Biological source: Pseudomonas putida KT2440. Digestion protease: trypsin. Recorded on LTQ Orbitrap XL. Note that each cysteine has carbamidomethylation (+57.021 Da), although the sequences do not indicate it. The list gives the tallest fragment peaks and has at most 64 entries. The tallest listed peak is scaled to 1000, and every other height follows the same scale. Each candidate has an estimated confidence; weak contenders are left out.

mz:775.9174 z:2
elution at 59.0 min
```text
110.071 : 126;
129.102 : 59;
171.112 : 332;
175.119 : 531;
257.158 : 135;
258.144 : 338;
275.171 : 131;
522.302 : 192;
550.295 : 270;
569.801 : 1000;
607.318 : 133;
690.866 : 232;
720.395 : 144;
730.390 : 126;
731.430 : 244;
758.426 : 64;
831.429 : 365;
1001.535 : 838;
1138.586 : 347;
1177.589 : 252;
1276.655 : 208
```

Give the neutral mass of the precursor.
(m/z − 1.00728) × 2 = 1549.820 Da.

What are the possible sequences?
AVLEHGITGNGQVQK
Assignment confidence: 99%

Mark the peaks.
569.801 is y11^2 | 1001.535 is y10 | 831.429 is y8 | 1138.586 is y11 | 258.144 is y2-NH3 | 171.112 is b2 | 550.295 is b5 | 1177.589 is b12 | 690.866 is y13^2 | 1276.655 is b13 | 522.302 is a5 | 720.395 is b7 | 257.158 is y2-H2O | 607.318 is b6 | 275.171 is y2 | 110.071 is immonium H | 730.390 is y7 | 129.102 is y1-H2O

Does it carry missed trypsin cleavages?
None were missed.

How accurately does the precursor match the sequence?
theoretical_mz=775.9179; error=-0.6 ppm.